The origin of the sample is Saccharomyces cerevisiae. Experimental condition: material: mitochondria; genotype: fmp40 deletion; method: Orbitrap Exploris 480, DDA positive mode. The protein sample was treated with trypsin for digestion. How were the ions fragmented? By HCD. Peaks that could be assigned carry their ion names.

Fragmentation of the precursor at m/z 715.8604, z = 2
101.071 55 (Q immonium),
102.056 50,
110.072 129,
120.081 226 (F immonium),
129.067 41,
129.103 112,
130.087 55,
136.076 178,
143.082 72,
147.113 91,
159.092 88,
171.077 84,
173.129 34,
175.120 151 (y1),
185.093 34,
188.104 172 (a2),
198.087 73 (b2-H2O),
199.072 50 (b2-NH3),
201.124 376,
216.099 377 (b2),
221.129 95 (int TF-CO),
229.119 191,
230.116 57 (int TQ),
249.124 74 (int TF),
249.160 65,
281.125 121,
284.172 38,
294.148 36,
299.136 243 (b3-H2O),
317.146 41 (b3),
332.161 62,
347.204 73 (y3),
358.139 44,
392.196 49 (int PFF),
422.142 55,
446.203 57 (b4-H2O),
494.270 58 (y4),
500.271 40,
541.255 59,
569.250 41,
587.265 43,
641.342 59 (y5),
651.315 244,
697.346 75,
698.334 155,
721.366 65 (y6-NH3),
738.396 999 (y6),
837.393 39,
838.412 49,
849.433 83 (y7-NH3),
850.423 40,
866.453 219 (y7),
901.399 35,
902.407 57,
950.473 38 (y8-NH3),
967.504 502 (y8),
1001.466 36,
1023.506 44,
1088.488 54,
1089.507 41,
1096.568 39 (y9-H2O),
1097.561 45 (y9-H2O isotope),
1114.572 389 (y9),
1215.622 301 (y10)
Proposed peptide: NTTFTQPFFTAR [confident, 99%]
Mods: none; Error: +5.1 ppm; Bonds covered: 9 of 11; Protein: Non-selective voltage-gated ion channel 1 (POR1, P04840); Protein positions: 113-124; Neutral mass: 1429.706 Da; Peptide ends: one end was not made by the enzyme; Residues whose order the peaks leave open: N1-T2, T10-A11